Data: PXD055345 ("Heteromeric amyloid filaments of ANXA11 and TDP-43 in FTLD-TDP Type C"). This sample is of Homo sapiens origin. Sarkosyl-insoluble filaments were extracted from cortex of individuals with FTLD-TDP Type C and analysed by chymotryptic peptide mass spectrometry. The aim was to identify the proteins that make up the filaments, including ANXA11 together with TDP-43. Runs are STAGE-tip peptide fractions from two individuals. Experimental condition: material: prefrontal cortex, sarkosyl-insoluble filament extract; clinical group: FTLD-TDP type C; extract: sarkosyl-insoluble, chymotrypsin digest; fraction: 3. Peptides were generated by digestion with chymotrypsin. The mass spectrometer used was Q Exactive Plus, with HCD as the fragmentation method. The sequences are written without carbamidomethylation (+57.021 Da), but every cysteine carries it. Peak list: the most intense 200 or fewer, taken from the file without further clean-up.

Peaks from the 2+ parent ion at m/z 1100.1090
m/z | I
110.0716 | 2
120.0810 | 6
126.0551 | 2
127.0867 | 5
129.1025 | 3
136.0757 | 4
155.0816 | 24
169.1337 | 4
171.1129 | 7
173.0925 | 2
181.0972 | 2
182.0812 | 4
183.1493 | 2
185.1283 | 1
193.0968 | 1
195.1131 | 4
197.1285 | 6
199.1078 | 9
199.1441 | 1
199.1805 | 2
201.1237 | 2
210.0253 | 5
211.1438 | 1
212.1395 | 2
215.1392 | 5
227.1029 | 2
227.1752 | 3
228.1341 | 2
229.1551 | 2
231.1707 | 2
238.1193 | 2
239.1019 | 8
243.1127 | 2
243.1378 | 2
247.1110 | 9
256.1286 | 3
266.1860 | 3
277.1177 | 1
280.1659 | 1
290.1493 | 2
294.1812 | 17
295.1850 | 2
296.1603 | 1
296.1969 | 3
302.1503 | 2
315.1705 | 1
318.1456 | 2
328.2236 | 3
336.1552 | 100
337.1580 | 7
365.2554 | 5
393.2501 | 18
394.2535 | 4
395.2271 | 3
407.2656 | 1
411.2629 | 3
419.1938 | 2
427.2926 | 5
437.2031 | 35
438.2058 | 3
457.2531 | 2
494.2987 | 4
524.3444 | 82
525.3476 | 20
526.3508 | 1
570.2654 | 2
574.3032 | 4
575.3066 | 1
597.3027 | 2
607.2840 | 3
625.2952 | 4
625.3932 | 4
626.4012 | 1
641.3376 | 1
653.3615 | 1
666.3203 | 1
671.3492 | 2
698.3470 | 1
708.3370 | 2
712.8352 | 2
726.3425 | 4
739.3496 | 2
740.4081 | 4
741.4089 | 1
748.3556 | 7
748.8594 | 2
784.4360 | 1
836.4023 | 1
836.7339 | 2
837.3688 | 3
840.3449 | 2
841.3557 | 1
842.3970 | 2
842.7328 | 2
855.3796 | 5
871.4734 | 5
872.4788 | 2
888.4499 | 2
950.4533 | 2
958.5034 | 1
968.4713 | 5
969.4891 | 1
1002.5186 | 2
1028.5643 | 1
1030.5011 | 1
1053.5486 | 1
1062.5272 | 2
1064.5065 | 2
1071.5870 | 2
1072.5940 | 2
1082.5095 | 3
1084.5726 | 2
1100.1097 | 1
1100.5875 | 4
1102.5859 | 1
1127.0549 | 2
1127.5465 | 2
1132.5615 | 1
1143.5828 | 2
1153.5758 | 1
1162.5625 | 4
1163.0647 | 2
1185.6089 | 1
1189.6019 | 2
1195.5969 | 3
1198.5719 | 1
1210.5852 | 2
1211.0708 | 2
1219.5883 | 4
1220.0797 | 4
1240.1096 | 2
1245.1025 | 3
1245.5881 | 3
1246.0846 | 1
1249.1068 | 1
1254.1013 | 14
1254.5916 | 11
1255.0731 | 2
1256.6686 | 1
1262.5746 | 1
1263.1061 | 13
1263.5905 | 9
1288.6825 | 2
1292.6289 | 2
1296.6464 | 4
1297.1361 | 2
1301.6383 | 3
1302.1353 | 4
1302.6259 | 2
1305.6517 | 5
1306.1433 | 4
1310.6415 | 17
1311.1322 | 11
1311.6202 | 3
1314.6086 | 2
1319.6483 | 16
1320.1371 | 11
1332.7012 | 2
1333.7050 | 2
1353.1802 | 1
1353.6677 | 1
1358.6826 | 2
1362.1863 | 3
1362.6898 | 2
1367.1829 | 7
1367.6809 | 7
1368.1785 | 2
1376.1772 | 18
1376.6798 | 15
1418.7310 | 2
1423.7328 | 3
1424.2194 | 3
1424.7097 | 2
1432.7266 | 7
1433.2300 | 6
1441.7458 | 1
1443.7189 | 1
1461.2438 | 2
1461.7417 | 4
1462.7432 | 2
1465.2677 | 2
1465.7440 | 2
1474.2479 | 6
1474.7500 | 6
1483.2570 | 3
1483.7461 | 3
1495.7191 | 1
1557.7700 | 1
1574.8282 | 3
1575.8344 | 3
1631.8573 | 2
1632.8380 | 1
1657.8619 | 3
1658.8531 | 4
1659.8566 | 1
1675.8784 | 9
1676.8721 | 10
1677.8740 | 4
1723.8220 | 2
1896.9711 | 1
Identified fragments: imm(F) (120.0810); y2 (231.1707); y4 (427.2926); y5 (524.3444); y5 13C (525.3476); y5 13C2 (526.3508); b5 (574.3032); b5 13C (575.3066); y6 (625.3932); y6 13C (626.4012); b6 (671.3492); b8 (871.4734); b8 13C (872.4788); b9 (958.5034); b10 (1071.5870); b10 13C (1072.5940); precursor^2+ (1100.1097); b13 (1332.7012); b13 13C (1333.7050); b15 (1574.8282); b15 13C (1575.8344); b16-H2O (1657.8619); b16-NH3 (1658.8531); b16-NH3 13C (1659.8566); b16 (1675.8784); b16 13C (1676.8721); b16 13C2 (1677.8740)
Plausible peptides:
  KMSVQPTVSLGGFEITPPVVL - 0.90
Chemical formula: C101H167N23O29S
Precursor mass error: +0.6 ppm
Matched intensity: 20%
Bonds covered: 10 of 20
Taxon: Homo sapiens